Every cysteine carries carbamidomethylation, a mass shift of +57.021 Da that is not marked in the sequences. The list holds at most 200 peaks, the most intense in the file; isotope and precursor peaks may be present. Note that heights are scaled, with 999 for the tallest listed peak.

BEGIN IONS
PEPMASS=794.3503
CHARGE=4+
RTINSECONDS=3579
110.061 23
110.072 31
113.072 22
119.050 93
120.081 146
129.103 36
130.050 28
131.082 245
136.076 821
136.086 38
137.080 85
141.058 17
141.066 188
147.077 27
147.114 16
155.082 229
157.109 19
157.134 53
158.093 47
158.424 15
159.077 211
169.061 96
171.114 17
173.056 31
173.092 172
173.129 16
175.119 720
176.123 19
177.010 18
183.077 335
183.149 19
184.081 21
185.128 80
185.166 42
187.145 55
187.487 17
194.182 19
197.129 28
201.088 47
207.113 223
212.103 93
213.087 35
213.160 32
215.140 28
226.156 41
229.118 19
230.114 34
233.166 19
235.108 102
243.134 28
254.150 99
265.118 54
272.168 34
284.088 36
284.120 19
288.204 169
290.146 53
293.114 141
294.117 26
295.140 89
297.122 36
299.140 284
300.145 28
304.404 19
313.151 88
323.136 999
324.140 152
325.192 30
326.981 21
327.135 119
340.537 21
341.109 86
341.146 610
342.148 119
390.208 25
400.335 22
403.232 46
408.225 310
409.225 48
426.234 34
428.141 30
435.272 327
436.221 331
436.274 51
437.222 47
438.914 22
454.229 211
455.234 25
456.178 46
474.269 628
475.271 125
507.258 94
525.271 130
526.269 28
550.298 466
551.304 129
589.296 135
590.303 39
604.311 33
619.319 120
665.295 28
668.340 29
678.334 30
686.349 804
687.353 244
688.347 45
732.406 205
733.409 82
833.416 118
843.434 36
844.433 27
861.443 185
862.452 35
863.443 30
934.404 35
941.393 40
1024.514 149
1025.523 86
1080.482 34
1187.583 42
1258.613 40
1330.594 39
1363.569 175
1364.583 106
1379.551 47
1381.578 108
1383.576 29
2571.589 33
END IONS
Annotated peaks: 175.119 -> y1 +R | 290.146 -> y2 +D | 403.232 -> y3 +L | 474.269 -> y4 +A | 589.296 -> y5 +D | 686.349 -> y6 +P | 833.416 -> y7 +F | 1080.482 -> y9 +SC | 157.109 -> y1-18 | 158.093 -> y1-17 | 668.340 -> y6-18 | 934.404 -> y16-18^2+ | 120.081 -> imm. F | 136.076 -> imm. Y | 137.080 -> imm. Y iso1 | 176.123 -> y1 iso1 | 475.271 -> y4 iso1 | 590.303 -> y5 iso1 | 687.353 -> y6 iso1
Proposed peptides:
1. KLVCYYTSWSQYREGDGSCFPDALDR isolated at M+1	weak, 45%
2. KLVCYYTSWSQ(+0.98)YREGDGSCFPDALDR	weak, 45%
Protein match: Chitinase-3-like protein 1 (CHI3L1, P36222); Protein positions: 23-48; Measured neutral mass: 3173.372 Da (M+1 peak)

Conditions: The specimen is from Homo sapiens. Fragmentation: HCD.